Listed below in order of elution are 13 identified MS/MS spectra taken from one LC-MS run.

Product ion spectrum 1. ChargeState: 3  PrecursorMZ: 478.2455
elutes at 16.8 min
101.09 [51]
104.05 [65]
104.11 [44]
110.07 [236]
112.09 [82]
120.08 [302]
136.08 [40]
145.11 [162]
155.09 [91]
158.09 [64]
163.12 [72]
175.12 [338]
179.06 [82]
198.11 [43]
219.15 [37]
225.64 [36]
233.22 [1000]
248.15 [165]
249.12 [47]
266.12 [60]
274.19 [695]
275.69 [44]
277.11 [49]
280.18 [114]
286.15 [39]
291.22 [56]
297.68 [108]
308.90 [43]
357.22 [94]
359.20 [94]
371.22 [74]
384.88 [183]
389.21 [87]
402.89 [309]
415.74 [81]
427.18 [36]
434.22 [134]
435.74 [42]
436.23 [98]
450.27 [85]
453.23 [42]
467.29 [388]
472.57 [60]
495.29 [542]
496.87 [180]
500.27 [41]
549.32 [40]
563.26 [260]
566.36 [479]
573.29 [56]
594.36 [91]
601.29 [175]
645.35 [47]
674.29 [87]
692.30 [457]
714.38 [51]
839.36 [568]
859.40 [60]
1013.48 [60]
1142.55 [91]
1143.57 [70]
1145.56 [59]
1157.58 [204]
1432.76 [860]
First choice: [iTRAQ4plex]-RGHVFEEMQR (confidence 99%)
Mass error: -1.1 ppm
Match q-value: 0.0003
Peak identities: 175.12 [y1], 434.22 [y3], 563.26 [y4], 692.30 [y5], 839.36 [y6], 495.29 [b3], 248.15 [b3^2+], 594.36 [b4], 297.68 [b4^2+], 371.22 [b5^2+], 435.74 [b6^2+], 500.27 [b7^2+], 158.09 [y1-NH3], 286.15 [y2-NH3], 674.29 [y5-H2O], 467.29 [a3], 566.36 [a4], 472.57 [p-NH3^3+], 104.05 [immonium M], 110.07 [immonium H], 112.09 [immonium R-NH3], 120.08 [immonium F], 145.11 [whole tag]

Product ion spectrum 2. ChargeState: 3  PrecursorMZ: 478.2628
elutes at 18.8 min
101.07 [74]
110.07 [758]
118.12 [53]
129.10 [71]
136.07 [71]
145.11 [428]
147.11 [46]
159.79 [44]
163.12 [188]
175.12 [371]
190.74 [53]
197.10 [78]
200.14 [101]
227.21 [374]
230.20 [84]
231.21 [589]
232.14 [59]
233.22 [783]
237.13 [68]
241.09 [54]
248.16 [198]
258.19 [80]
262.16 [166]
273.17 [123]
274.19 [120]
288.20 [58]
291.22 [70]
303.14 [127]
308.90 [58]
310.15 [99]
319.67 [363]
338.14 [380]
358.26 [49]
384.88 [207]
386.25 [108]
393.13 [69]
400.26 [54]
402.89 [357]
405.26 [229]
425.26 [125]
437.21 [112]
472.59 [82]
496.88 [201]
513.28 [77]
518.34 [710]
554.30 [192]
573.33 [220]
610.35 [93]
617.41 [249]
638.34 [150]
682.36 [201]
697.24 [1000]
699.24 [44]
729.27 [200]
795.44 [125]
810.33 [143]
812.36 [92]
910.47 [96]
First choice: [iTRAQ4plex]-QIHDLQEHLR (confidence 99%)
Mass error: -2.7 ppm
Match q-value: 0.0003
Peak identities: 175.12 [y1], 288.20 [y2], 425.26 [y3], 554.30 [y4], 682.36 [y5], 795.44 [y6], 910.47 [y7], 273.17 [b1], 386.25 [b2], 262.16 [b3^2+], 638.34 [b4], 319.67 [b4^2+], 358.26 [a2], 472.59 [p-NH3^3+], 101.07 [immonium Q], 110.07 [immonium H], 145.11 [whole tag]

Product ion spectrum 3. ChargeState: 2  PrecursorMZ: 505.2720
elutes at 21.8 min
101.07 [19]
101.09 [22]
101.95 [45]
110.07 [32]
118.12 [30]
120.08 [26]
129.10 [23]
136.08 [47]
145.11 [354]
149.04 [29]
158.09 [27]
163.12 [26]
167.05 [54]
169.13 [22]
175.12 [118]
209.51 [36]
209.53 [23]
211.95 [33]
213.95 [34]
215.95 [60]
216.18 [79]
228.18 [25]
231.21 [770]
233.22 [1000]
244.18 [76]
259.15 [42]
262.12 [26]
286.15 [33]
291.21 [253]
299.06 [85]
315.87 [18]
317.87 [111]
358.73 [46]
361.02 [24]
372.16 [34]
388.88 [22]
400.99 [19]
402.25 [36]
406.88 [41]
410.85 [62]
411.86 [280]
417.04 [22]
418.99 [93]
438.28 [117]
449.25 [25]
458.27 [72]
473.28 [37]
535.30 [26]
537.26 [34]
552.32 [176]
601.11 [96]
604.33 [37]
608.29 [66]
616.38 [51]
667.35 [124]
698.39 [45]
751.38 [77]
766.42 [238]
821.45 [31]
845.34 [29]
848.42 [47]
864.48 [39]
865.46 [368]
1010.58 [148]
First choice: [iTRAQ4plex]-NFMAVQR (confidence 90%)
Mass error: -0.2 ppm
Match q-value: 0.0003
Peak identities: 175.12 [y1], 402.25 [y3], 473.28 [y4], 604.33 [y5], 751.38 [y6], 259.15 [b1], 537.26 [b3], 608.29 [b4], 158.09 [y1-NH3], 286.15 [y2-NH3], 101.07 [immonium Q], 120.08 [immonium F], 145.11 [whole tag]

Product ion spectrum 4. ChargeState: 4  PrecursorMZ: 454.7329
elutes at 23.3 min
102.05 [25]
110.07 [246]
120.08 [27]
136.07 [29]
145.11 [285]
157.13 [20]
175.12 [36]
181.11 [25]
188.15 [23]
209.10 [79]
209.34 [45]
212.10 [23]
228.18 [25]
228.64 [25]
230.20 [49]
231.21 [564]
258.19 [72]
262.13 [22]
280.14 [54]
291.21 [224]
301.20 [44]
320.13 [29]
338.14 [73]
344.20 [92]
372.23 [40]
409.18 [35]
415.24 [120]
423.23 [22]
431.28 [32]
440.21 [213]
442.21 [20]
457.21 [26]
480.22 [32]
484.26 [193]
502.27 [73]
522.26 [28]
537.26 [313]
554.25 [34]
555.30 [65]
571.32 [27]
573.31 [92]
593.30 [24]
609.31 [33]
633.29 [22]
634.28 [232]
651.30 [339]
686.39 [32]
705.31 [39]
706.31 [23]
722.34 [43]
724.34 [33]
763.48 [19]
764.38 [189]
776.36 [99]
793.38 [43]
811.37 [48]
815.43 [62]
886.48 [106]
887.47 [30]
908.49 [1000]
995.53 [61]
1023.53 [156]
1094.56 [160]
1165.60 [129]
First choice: [iTRAQ4plex]-AQASALEAHAAPNC[Methylthio]K[iTRAQ4plex] (confidence 99%)
Mass error: +0.8 ppm
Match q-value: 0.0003
Peak identities: 291.21 [y1], 440.21 [y2], 554.25 [y3], 651.30 [y4], 722.34 [y5], 793.38 [y6], 344.20 [b2], 415.24 [b3], 502.27 [b4], 573.31 [b5], 686.39 [b6], 815.43 [b7], 886.48 [b8], 1023.53 [b9], 1094.56 [b10], 1165.60 [b11], 634.28 [y4-NH3], 705.31 [y5-NH3], 776.36 [y6-NH3], 457.21 [y7-NH3^2+], 484.26 [b4-H2O], 555.30 [b5-H2O], 188.15 [a1], 995.53 [a9], 181.11 [internal AH-CO], 209.10 [internal AH], 212.10 [internal PN], 280.14 [internal AHA], 320.13 [internal EAH-H2O], 338.14 [internal EAH], 409.18 [internal EAHA], 102.05 [immonium E], 110.07 [immonium H], 145.11 [whole tag]

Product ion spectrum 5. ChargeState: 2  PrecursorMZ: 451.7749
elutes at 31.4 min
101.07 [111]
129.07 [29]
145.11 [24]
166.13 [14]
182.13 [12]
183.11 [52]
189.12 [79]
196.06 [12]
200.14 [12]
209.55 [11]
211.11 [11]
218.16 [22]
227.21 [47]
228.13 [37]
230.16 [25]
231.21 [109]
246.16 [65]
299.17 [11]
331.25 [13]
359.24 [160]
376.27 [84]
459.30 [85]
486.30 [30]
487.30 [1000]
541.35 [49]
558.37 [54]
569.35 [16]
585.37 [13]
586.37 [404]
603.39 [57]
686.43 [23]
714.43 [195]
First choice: [iTRAQ4plex]-TIQVQVA (confidence 95%)
Mass error: -0.2 ppm
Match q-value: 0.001
Peak identities: 189.12 [y2], 246.16 [b1], 359.24 [b2], 487.30 [b3], 586.37 [b4], 714.43 [b5], 299.17 [y3-H2O], 569.35 [b4-NH3], 218.16 [a1], 331.25 [a2], 459.30 [a3], 558.37 [a4], 686.43 [a5], 200.14 [internal QV-CO], 228.13 [internal QV], 101.07 [immonium Q], 145.11 [whole tag]

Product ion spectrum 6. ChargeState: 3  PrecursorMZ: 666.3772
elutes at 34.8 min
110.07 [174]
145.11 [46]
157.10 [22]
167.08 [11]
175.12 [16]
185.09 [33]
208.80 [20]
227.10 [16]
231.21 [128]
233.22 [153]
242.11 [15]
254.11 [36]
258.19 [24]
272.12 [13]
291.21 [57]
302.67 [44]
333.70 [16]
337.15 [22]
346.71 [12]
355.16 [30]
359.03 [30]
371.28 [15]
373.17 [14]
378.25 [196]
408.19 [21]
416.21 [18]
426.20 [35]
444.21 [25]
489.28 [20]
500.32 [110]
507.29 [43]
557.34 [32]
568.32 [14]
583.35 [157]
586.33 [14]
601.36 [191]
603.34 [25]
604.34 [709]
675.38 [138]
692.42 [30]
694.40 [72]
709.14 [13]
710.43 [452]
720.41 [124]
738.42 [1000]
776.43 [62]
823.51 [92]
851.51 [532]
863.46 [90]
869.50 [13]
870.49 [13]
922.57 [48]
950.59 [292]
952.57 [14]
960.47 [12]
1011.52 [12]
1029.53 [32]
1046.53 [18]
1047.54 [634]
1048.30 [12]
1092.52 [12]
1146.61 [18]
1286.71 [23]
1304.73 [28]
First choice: [iTRAQ4plex]-LLETHLVPSSTAPESK[iTRAQ4plex] (confidence 99%)
Mass error: +0.7 ppm
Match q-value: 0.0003
Peak identities: 291.21 [y1], 378.25 [y2], 507.29 [y3], 604.34 [y4], 302.67 [y4^2+], 675.38 [y5], 776.43 [y6], 863.46 [y7], 1047.54 [y9], 1146.61 [y10], 258.19 [b1], 371.28 [b2], 500.32 [b3], 601.36 [b4], 738.42 [b5], 851.51 [b6], 950.59 [b7], 489.28 [y3-H2O], 586.33 [y4-H2O], 1029.53 [y9-H2O], 583.35 [b4-H2O], 720.41 [b5-H2O], 1304.73 [b11-H2O], 710.43 [a5], 823.51 [a6], 157.10 [internal PS-CO], 167.08 [internal PS-H2O], 185.09 [internal PS], 227.10 [internal PE], 254.11 [internal PSS-H2O], 272.12 [internal PSS], 373.17 [internal PSST], 444.21 [internal PSSTA], 110.07 [immonium H], 145.11 [whole tag]

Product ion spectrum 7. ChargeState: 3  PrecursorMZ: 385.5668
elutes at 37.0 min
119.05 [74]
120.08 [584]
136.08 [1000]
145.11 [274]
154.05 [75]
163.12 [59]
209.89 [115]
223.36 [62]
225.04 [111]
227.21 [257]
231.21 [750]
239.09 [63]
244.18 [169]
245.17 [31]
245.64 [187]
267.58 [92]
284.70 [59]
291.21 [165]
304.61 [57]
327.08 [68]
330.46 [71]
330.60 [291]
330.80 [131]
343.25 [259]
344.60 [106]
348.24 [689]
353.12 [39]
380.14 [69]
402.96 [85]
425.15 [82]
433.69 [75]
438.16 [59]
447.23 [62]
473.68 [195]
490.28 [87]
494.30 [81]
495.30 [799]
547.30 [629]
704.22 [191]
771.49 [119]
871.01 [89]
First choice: [iTRAQ4plex]-VVM[Oxidation]GLFGK[iTRAQ4plex] (confidence 99%)
Mass error: +1.1 ppm
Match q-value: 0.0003
Peak identities: 291.21 [y1], 348.24 [y2], 495.30 [y3], 244.18 [b1], 343.25 [b2], 490.28 [b3], 547.30 [b4], 120.08 [immonium F], 145.11 [whole tag]

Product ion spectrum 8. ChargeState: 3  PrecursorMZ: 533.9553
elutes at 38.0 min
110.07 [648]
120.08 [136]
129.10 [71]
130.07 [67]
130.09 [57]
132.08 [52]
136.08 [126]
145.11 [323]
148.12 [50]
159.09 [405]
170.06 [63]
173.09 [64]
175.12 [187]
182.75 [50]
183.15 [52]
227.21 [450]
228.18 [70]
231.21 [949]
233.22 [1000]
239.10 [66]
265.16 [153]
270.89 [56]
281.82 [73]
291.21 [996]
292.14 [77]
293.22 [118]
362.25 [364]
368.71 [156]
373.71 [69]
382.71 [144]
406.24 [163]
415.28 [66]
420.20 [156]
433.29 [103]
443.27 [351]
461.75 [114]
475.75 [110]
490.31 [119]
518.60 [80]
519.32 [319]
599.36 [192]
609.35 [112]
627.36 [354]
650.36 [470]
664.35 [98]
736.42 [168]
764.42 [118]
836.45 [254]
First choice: [iTRAQ4plex]-LNAPSHWMLDK[iTRAQ4plex] (confidence 99%)
Mass error: -2.6 ppm
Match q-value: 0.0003
Protein: 40S ribosomal protein S4 (TRITD_1Av1G037210, A0A9R0Q1P4)
Protein positions: 12-22
Peak identities: 291.21 [y1], 406.24 [y2], 519.32 [y3], 650.36 [y4], 836.45 [y5], 443.27 [b3], 627.36 [b5], 764.42 [b6], 382.71 [b6^2+], 475.75 [b7^2+], 609.35 [b5-H2O], 373.71 [b6-H2O^2+], 415.28 [a3], 599.36 [a5], 110.07 [immonium H], 159.09 [immonium W], 145.11 [whole tag]

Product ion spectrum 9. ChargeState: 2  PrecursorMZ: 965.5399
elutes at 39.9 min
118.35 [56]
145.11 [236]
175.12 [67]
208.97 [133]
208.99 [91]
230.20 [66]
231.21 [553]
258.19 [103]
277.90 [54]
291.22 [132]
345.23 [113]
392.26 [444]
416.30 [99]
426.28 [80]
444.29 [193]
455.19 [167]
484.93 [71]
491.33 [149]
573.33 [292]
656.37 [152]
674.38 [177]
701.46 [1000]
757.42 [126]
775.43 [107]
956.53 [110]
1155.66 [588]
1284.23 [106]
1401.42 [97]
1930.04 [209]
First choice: [iTRAQ4plex]-LSVETTPNQDPLVTK[iTRAQ4plex] (confidence 99%)
Mass error: -0.5 ppm
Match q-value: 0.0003
Peak identities: 291.22 [y1], 392.26 [y2], 491.33 [y3], 701.46 [y5], 1155.66 [y9], 258.19 [b1], 345.23 [b2], 444.29 [b3], 573.33 [b4], 674.38 [b5], 775.43 [b6], 426.28 [b3-H2O], 656.37 [b5-H2O], 757.42 [b6-H2O], 230.20 [a1], 416.30 [a3], 956.53 [p-H2O^2+], 455.19 [internal PNQD], 145.11 [whole tag]

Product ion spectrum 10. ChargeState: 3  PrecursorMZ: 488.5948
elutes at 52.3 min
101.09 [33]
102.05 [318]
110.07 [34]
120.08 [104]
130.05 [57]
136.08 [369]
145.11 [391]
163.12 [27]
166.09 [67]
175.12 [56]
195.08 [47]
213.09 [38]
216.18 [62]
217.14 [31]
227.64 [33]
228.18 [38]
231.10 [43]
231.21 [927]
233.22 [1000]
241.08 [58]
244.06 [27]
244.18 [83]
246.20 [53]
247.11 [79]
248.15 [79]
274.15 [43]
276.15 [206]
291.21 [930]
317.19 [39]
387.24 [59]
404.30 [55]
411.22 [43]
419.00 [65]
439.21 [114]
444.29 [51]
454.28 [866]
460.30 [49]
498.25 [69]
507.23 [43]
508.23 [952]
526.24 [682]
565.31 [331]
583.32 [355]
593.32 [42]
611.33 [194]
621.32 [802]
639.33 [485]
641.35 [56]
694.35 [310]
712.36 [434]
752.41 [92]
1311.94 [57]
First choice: [iTRAQ4plex]-MYSLIEEYK[iTRAQ4plex] (confidence 99%)
Mass error: +0.3 ppm
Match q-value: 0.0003
Peak identities: 291.21 [y1], 454.28 [y2], 227.64 [y2^2+], 583.32 [y3], 712.36 [y4], 276.15 [b1], 439.21 [b2], 526.24 [b3], 639.33 [b4], 752.41 [b5], 565.31 [y3-H2O], 694.35 [y4-H2O], 508.23 [b3-H2O], 621.32 [b4-H2O], 248.15 [a1], 411.22 [a2], 498.25 [a3], 611.33 [a4], 102.05 [immonium E], 136.08 [immonium Y], 145.11 [whole tag]

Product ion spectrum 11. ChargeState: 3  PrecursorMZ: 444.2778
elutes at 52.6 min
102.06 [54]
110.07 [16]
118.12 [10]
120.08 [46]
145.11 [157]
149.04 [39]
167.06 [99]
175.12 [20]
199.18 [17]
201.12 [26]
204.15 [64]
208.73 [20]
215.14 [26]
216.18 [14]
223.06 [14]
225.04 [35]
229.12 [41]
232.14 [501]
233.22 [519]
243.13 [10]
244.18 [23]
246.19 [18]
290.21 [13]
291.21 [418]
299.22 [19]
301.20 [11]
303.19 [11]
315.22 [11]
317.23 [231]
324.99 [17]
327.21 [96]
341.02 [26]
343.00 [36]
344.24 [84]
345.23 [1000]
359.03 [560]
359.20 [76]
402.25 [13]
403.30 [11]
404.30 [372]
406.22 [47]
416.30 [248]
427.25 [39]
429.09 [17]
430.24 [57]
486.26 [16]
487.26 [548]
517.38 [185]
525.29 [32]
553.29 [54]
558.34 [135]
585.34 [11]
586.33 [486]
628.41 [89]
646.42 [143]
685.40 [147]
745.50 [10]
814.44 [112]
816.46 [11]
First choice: [iTRAQ4plex]-VDAGVVELLK[iTRAQ4plex] (confidence 99%)
Mass error: +0.3 ppm
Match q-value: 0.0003
Peak identities: 291.21 [y1], 404.30 [y2], 517.38 [y3], 646.42 [y4], 301.20 [y7^3+], 244.18 [b1], 359.20 [b2], 430.24 [b3], 487.26 [b4], 586.33 [b5], 685.40 [b6], 814.44 [b7], 628.41 [y4-H2O], 216.18 [a1], 402.25 [a3], 558.34 [a5], 102.06 [immonium E], 145.11 [whole tag]

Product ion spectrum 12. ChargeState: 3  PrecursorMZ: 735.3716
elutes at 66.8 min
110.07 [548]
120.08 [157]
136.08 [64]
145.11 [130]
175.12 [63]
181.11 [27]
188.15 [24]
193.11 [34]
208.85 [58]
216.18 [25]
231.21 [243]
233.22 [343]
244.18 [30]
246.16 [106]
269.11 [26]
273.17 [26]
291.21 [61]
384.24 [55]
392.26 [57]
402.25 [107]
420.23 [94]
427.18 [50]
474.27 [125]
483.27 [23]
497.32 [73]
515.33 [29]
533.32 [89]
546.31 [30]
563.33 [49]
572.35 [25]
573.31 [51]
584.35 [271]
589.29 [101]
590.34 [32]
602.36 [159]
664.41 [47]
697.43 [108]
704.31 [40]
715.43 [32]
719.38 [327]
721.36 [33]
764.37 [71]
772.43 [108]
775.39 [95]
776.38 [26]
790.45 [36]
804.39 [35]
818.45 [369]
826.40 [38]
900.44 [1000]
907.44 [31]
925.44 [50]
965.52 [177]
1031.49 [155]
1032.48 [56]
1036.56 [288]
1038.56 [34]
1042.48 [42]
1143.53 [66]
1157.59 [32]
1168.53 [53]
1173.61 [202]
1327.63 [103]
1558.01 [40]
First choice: [iTRAQ4plex]-FQIGEVFAHMPVDDVEAR (confidence 99%)
Mass error: +3.4 ppm
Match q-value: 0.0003
Peak identities: 175.12 [y1], 246.16 [y2], 474.27 [y4], 589.29 [y5], 704.31 [y6], 900.44 [y8], 1031.49 [y9], 1168.53 [y10], 420.23 [b2], 533.32 [b3], 590.34 [b4], 719.38 [b5], 818.45 [b6], 965.52 [b7], 1036.56 [b8], 1173.61 [b9], 573.31 [b4-NH3], 790.45 [a6], 269.11 [internal HM], 427.18 [internal PVDD], 110.07 [immonium H], 120.08 [immonium F], 145.11 [whole tag]

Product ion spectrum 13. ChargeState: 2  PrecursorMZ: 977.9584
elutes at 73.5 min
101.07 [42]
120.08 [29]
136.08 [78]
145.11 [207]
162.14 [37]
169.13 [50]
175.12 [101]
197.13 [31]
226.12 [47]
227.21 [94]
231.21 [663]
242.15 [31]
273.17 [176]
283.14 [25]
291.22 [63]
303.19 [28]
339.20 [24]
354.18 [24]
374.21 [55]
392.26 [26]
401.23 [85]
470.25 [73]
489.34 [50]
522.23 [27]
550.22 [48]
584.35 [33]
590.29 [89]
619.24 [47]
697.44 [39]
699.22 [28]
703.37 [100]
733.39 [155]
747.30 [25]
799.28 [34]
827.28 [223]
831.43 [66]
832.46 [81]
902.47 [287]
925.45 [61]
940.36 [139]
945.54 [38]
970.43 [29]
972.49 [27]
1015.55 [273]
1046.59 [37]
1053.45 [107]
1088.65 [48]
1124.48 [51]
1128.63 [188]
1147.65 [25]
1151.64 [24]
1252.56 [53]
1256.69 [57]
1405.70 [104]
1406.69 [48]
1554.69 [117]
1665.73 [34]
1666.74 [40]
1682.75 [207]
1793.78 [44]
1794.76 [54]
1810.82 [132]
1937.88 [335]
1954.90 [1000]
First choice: [iTRAQ4plex]-QQC[Methylthio]C[Methylthio]QLLAQISEQAR (confidence 99%)
Mass error: +0.4 ppm
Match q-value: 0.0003
Protein: Bifunctional inhibitor/plant lipid transfer protein/seed storage helical domain-containing protein (TRITD_7Av1G008200, A0A9R0Z1L6)
Protein positions: 73-87
Peak identities: 175.12 [y1], 374.21 [y3], 590.29 [y5], 703.37 [y6], 831.43 [y7], 902.47 [y8], 1015.55 [y9], 1128.63 [y10], 1256.69 [y11], 1405.70 [y12], 1554.69 [y13], 1682.75 [y14], 273.17 [b1], 401.23 [b2], 550.22 [b3], 699.22 [b4], 827.28 [b5], 940.36 [b6], 1053.45 [b7], 1124.48 [b8], 1665.73 [y14-NH3], 522.23 [a3], 799.28 [a5], 1954.90 [p], 101.07 [immonium Q], 145.11 [whole tag], 1666.74 [y14-NH3 iso1]

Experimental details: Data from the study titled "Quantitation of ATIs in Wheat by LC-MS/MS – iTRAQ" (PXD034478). Organisms in this study: Triticum aestivum and Triticum turgidum subsp. durum. Amylase/trypsin inhibitors (ATIs) were silenced in common wheat (Bobwhite, by RNAi) and durum wheat (Svevo, by CRISPR-Cas9 editing), and controls and silenced lines were compared by several LC-MS/MS quantitation approaches. In this iTRAQ dataset each durum or common wheat repetition combined the control cultivar (two channels) and one silenced line (two channels) in a 4-plex, fractionated into 12 high-pH fractions. Sample details: material: wholemeal flour (grain); extract: total extractable protein (50% 1-propanol, Tris-HCl, DTT), tryptic peptides; itraq mix: control cultivar (114, 116) and ATI-silenced line (115, 117). Digest: trypsin. Measurements were performed with Q Exactive HF as the instrument.